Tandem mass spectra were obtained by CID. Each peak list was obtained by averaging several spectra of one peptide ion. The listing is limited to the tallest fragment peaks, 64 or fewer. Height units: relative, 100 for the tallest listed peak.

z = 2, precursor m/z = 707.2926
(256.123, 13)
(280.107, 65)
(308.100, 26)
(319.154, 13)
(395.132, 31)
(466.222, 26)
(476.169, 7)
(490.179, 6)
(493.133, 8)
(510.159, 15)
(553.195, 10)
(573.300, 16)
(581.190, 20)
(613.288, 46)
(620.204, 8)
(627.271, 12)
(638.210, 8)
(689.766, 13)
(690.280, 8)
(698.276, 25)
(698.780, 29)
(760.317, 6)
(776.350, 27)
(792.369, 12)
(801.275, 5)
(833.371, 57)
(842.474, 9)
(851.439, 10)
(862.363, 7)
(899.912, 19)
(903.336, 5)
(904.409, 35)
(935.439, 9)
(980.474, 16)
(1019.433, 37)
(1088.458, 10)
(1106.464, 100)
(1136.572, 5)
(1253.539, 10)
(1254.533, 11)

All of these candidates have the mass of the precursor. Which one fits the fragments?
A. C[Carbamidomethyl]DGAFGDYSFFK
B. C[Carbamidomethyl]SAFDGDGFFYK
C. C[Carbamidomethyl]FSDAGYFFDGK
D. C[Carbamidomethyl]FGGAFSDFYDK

C, i.e. C[Carbamidomethyl]FSDAGYFFDGK.

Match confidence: 0.99
Ion assignments:
- a2, 280.107
- b2, 308.100
- y3, 319.154
- b3, 395.132
- y4, 466.222
- b4, 510.159
- a5, 553.195
- b5, 581.190
- y5, 613.288
- b6-H2O, 620.204
- y11²⁺, 627.271
- b6, 638.210
- prec-H2O²⁺, 698.276
- prec-NH3²⁺, 698.780
- y6, 776.350
- b7, 801.275
- y7, 833.371
- y8, 904.409
- y9, 1019.433
- y10-H2O, 1088.458
- y10, 1106.464
- y11, 1253.539
- y11+i, 1254.533